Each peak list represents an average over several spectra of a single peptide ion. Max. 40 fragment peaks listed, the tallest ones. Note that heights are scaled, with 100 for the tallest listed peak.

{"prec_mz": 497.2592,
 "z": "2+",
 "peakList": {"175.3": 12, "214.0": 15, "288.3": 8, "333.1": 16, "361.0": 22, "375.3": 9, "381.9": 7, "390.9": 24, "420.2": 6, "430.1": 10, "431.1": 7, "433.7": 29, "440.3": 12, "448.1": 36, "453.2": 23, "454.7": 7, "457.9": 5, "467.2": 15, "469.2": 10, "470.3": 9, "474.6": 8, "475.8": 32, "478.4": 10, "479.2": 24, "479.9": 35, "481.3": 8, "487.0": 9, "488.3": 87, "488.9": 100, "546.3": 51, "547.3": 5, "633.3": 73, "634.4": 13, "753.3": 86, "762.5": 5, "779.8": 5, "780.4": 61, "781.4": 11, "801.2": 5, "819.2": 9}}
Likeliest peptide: GGVFSGNSLR
Confidence in the match: 99%
Modifications: none
Formula: C42H68N14O14
Share of listed intensity explained: 52%
Bonds covered: 7 of 9
Protein match: 4-amino-5-hydroxymethyl-2-methylpyrimidine phosphate synthase (nmt1, P36597)
Residues: 330-339
Fragment matches:
  288.3 y2
  375.3 y3
  546.3 y5
  633.3 y6
  780.4 y7
  390.9 y7++
  440.3 y8++
  214.0 b3
  361.0 b4
  448.1 b5
  819.2 b9
  430.1 b5-H2O
  487.0 b6-H2O
  801.2 b9-H2O
  333.1 a4
  420.2 a5
  488.3 parent-H2O++
  547.3 y5 isotope
  634.4 y6 isotope
  781.4 y7 isotope

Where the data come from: Sample origin: Schizosaccharomyces pombe. Frag. method: CID. Expect fragment mass errors of up to 0.5 m/z.